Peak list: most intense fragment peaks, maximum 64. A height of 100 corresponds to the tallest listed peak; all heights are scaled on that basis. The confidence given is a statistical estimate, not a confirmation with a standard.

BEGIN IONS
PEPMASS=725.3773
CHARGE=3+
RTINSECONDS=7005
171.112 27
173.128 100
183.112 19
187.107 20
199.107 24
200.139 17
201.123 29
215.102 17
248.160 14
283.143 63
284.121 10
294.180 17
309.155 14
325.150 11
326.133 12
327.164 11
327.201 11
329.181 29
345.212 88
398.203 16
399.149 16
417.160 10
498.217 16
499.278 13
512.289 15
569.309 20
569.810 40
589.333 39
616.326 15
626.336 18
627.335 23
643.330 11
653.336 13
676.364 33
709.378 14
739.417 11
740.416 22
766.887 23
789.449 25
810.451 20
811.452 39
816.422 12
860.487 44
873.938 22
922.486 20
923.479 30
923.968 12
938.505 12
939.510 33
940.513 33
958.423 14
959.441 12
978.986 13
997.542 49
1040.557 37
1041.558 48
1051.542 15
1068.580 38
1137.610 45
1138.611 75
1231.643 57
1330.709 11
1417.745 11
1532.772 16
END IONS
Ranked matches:
  SLQVDVDSVYAHALSPFPTK (0.99)
Precursor error: +2.1 ppm; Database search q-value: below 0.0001; Protein: Dolichyl-diphosphooligosaccharide--protein glycosyltransferase subunit 1 (MEDL_34984, A0A8S3SIM7); Protein positions: 26-45; Organism: Mytilus edulis; Measured neutral mass: 2173.110 Da; Stretches of unproven order: S1-L2, P16-F17, T19-K20
Fragment assignments:
- 171.112: int(PT-CO)
- 173.128: a2
- 183.112: b2-H2O
- 187.107: int(SV)
- 199.107: int(PT)
- 201.123: b2
- 215.102: int(VD)
- 248.160: y2
- 327.201: y3-H2O
- 329.181: b3
- 345.212: y3
- 417.160: int(DVDS)
- 499.278: y9++
- 589.333: y5
- 616.326: y11++
- 676.364: y6
- 709.378: y13++
- 766.887: y14++
- 789.449: y7
- 816.422: y15++
- 860.487: y8
- 873.938: y16++
- 923.479: y17++
- 978.986: y18-NH3++
- 997.542: y9
- 1068.580: y10
- 1231.643: y11
- 1330.709: y12
- 1417.745: y13
- 1532.772: y14

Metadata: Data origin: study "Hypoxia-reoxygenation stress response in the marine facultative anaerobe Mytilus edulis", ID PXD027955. The sample was taken from Mytilus edulis. The sample: material: digestive gland mitochondria; extract: phosphoprotein enrichment; treatment: hypoxia-reoxygenation (10 min anoxia, 15 min reoxygenation). Enzyme used for proteolysis: trypsin. Recorded on Q Exactive.